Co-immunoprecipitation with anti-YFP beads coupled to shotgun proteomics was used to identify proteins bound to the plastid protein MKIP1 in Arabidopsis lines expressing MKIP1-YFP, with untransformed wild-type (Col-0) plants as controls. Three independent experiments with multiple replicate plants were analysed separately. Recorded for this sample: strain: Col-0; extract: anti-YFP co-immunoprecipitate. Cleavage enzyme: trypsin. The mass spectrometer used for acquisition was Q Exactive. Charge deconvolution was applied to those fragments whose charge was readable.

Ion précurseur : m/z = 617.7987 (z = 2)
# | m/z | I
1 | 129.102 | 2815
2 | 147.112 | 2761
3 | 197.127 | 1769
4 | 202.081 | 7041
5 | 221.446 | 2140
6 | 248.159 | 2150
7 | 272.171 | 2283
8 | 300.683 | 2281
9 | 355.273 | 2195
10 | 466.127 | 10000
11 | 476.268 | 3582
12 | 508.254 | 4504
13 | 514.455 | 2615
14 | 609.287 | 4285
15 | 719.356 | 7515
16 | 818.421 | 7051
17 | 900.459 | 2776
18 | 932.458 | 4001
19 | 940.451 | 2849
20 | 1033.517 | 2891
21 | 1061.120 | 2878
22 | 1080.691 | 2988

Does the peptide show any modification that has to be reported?
None.

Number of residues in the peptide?
The peptide is 11 residues long.

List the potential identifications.
  SNTNVDQVETK 0.99

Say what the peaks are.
{"y1+": 147.112, "y2+": 248.159, "y4+": 476.268, "y6+": 719.356, "y7+": 818.421, "y8+": 932.458, "y9+": 1033.517, "b2+": 202.081, "y1-H2O+": 129.102, "y9-H2O++": 508.254, "prec-NH3++": 609.287}

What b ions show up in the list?
b2.

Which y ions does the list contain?
y1, y2, y4, y6, y7, y8 and y9.